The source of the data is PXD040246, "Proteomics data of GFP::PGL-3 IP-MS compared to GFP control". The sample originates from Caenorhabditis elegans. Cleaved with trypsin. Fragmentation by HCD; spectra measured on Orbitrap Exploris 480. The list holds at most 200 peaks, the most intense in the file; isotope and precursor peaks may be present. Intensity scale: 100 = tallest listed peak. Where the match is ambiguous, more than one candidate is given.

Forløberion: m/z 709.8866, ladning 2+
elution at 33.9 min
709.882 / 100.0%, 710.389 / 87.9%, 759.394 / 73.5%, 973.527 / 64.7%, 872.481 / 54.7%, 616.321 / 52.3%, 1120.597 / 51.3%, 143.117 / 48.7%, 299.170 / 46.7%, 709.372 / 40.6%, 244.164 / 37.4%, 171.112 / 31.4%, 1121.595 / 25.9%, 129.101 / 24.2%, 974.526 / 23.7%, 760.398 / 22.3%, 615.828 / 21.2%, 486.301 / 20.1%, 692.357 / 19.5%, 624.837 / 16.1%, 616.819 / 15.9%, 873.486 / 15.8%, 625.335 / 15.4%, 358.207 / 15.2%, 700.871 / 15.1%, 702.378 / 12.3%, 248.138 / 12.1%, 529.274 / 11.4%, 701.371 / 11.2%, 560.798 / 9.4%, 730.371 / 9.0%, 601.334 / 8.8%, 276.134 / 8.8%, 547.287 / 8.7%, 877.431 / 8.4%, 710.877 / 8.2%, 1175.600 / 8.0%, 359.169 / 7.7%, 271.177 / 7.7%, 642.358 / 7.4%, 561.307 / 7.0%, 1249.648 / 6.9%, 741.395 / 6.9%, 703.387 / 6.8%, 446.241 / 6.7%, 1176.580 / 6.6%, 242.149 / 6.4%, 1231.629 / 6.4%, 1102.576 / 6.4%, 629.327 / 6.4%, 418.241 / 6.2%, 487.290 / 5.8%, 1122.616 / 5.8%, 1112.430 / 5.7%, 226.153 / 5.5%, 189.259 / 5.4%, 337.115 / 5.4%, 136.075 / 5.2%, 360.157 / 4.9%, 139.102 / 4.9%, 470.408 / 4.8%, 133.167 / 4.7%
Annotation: [(244.164, "y2"), (358.207, "y3"), (486.301, "y4"), (601.334, "y5"), (702.378, "y6"), (759.394, "y7"), (872.481, "y8"), (973.527, "y9"), (1120.597, "y10"), (560.798, "y10++"), (171.112, "b2"), (299.170, "b3"), (446.241, "b4"), (547.287, "b5"), (1175.600, "b11"), (129.101, "y1-H2O"), (226.153, "y2-H2O"), (1102.576, "y10-H2O"), (1231.629, "y11-NH3"), (615.828, "y11-H2O++"), (616.321, "y11-NH3++"), (529.274, "b5-H2O"), (642.358, "b6-H2O"), (143.117, "a2"), (271.177, "a3"), (418.241, "a4"), (700.871, "p-H2O++"), (709.882, "p++"), (242.149, "internal LQ"), (248.138, "internal QF-CO"), (276.134, "internal QF"), (616.819, "y11-NH3++ iso1"), (701.371, "p-H2O++ iso1"), (703.387, "y6 iso1"), (710.389, "p++ iso1"), (760.398, "y7 iso1"), (873.486, "y8 iso1"), (974.526, "y9 iso1"), (1121.595, "y10 iso1")]
Possible identities:
  GLQFTLGTDKNPK, 99%
Theoretical neutral mass: 1417.7565 Da
Share of listed intensity explained: 83%
Bonds covered: 10 of 12
Organism: Caenorhabditis elegans
Measured neutral mass: 1417.759 Da
Residues whose order the peaks leave open: G1-L2, P12-K13